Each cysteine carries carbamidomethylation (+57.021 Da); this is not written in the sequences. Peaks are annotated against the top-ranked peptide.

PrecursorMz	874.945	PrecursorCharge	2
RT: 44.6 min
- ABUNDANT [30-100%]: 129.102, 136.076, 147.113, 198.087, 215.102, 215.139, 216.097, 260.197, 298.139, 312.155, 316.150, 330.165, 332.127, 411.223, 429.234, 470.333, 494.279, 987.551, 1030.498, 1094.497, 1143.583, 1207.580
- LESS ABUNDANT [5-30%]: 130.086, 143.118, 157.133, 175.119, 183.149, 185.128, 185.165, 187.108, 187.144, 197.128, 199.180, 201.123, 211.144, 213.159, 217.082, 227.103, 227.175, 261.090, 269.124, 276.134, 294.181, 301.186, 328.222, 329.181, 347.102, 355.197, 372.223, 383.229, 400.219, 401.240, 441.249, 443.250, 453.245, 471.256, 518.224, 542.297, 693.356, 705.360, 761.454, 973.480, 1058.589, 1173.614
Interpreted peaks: y1 at 147.11, y2 at 294.18, y3 at 441.25, y4 at 542.30, y5 at 705.36, y10 at 1094.50, b2 at 215.10, b3 at 316.15, b4 at 429.23, y1-18 at 129.10, y1-17 at 130.09, y9-64 at 973.48, y10-64 at 1030.50, y11-64 at 1143.58, b3-18 at 298.14, b4-18 at 411.22, a2 at 187.11, a4 at 401.24, internal DTL-18 at 312.16, internal TLI at 328.22, internal DTL at 330.17, internal DTLI at 443.25, imm(Y) at 136.08
Ranked matches: {"VDTLIIGGGM(ox)AYTFFK": "90%"}
Mods: oxidation on M10
Formula: C82H125N17O23S
Monoisotopic mass: 1747.8855 Da
Share of listed intensity explained: 46%
Backbone bonds with an ion: 9 of 15

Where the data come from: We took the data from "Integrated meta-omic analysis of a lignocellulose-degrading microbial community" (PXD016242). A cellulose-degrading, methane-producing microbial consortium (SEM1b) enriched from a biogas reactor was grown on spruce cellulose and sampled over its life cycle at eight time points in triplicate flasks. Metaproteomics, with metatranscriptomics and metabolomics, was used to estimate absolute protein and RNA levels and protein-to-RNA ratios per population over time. Digestion was done with trypsin. The instrument was Q Exactive, and the fragmentation method was HCD.